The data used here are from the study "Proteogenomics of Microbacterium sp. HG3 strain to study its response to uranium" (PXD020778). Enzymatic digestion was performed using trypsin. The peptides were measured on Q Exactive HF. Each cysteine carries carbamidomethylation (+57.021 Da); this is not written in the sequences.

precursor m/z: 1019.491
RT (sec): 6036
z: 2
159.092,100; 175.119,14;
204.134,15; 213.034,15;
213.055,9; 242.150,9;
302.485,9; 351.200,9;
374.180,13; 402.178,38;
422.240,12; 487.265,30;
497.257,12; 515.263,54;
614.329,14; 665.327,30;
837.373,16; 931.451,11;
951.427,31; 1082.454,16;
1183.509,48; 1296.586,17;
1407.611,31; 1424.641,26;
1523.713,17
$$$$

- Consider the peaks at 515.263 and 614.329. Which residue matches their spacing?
  Gap of 99.066 observed, consistent with residue mass 99.068 for valine (V).

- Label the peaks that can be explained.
  204.134 (y2); 351.200 (y3); 422.240 (y4); 665.327 (y7); 837.373 (y9); 951.427 (y10); 1082.454 (y11); 1183.509 (y12); 1296.586 (y13); 1424.641 (y14); 1523.713 (y15); 402.178 (b4); 515.263 (b5); 614.329 (b6); 1407.611 (y14-NH3); 497.257 (b5-H2O); 374.180 (a4); 487.265 (a5); 242.150 (int. QL); 159.092 (W immonium)

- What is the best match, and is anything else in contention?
  SGAWLVQLTMNGDGADAFGK (0.99)